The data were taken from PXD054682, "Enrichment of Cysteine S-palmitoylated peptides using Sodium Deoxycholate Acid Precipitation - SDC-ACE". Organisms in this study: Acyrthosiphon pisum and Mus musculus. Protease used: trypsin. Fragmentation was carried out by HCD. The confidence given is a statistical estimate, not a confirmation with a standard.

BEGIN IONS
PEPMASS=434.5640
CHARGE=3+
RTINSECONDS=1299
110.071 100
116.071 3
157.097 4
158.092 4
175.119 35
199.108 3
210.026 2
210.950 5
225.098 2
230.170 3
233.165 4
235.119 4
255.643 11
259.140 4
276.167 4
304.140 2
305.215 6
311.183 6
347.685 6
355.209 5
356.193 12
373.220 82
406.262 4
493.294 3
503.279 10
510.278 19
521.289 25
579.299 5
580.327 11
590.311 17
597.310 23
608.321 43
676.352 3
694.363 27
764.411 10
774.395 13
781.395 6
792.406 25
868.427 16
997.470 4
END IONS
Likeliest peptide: [TMTpro]-ESSPSHPTR 99%
Modifications: a TMTpro tag on the N-terminus; Theoretical neutral mass: 1300.6696 Da; Mass error: +0.4 ppm; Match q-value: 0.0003; From protein: Translation initiation factor eIF2B subunit epsilon (Eif2b5, Q8CHW4); Protein's organism: Mus musculus; Observed mass: 1300.670 Da
Fragment ions: 110.071 immonium H, 158.092 y1-NH3, 175.119 y1, 199.108 int PT, 225.098 int SH, 235.119 int HP, 255.643 y4++, 259.140 y2-NH3, 276.167 y2, 305.215 tag ion, 347.685 y6++, 355.209 y3-H2O, 356.193 y3-NH3, 373.220 y3, 406.262 a1, 493.294 a2, 503.279 b2-H2O, 510.278 y4, 521.289 b2, 579.299 y5-H2O, 580.327 a3, 590.311 b3-H2O, 597.310 y5, 608.321 b3, 676.352 y6-H2O, 694.363 y6, 764.411 a5, 774.395 b5-H2O, 781.395 y7, 792.406 b5, 868.427 y8